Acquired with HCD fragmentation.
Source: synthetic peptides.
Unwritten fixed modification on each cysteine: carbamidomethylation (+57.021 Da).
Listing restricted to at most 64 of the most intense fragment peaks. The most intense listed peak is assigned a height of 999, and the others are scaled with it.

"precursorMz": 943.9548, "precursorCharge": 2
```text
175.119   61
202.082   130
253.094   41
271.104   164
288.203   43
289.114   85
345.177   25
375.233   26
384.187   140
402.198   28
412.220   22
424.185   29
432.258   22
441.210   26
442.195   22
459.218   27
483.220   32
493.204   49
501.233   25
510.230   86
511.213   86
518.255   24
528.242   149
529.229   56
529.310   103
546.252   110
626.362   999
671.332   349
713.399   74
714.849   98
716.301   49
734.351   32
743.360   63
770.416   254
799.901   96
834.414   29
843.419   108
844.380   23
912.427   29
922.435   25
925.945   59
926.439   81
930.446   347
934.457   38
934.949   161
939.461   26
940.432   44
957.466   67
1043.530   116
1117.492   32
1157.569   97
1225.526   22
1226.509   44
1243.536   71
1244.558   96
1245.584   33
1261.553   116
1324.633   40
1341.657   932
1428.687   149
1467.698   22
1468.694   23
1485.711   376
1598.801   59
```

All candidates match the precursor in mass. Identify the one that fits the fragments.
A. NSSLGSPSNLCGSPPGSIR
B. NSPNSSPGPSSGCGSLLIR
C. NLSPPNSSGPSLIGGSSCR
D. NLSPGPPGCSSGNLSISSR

Option: A; peptide: NSSLGSPSNLCGSPPGSIR. Totals of matched b and y ions: 29 for A, 4 for B, 2 for C and 3 for D.

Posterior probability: 0.99
Assignments:
175.119: y(1)
202.082: b(2)
271.104: b(3)-H2O
288.203: y(2)
289.114: b(3)
345.177: SSLG internal
375.233: y(3)
384.187: b(4)-H2O
402.198: b(4)
412.220: PSNL internal
432.258: y(4)
441.210: b(5)-H2O
442.195: b(5)-NH3
459.218: b(5)
518.255: a(6)
528.242: b(6)-H2O
529.229: b(6)-NH3
529.310: y(5)
546.252: b(6)
626.362: y(6)
671.332: y(13)^2
713.399: y(7)
714.849: y(14)^2
734.351: y(15)-H2O^2
743.360: y(15)^2
770.416: y(8)
799.901: y(16)^2
834.414: y(17)-H2O^2
843.419: y(17)^2
844.380: b(9)
930.446: y(9)
934.949: p-H2O^2
939.461: b(10)-H2O
940.432: b(10)-NH3
957.466: b(10)
1043.530: y(10)
1117.492: b(11)
1157.569: y(11)
1243.536: b(13)-H2O
1261.553: b(13)
1324.633: y(13)-NH3
1341.657: y(13)
1428.687: y(14)
1467.698: y(15)-H2O
1468.694: y(15)-NH3
1485.711: y(15)
1598.801: y(16)